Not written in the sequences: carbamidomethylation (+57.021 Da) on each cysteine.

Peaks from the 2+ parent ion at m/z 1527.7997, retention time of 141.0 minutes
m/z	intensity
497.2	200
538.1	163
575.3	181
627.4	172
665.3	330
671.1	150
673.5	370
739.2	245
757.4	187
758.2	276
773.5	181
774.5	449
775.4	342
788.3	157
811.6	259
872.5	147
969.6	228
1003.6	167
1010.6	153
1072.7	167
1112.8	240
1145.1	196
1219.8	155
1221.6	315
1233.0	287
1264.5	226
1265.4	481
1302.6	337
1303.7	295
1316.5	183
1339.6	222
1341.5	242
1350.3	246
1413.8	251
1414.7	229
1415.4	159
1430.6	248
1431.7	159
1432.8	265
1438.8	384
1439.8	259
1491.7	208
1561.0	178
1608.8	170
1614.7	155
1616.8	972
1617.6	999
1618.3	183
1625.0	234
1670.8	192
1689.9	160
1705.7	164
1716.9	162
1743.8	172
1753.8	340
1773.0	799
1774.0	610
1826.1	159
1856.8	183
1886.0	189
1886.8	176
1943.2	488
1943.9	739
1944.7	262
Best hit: LQDGNVM[Oxidation]PQLGLGVWQASNEEVITAIQK
How sure: 0.90
Matched intensity: 40%
Cleavages seen: 10 of 27
Protein: Methylglyoxal reductase DkgA (dkgA, Q8XBT6)
Measured neutral mass: 3053.585 Da
Assigned peaks: 627.4 b6, 673.5 y6, 757.4 b7-NH3, 774.5 b7, 1264.5 b12-H2O or y23²⁺, 1302.6 y12, 1303.7 y12+i, 1339.6 b13, 1413.8 y13-NH3, 1414.7 y13-NH3+i, 1430.6 y13, 1431.7 y13+i, 1438.8 b14, 1439.8 b14+i, 1616.8 y14, 1625.0 b15, 1773.0 y16, 1774.0 y16+i, 1886.0 y17, 1943.2 y18

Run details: The sample material stems from Escherichia coli. Experimental condition: material: cells. Digestion was done with trypsin. Note that the data were acquired on LTQ Orbitrap Elite with CID fragmentation. Low-resolution MS/MS; allow 0.5 m/z on fragment masses.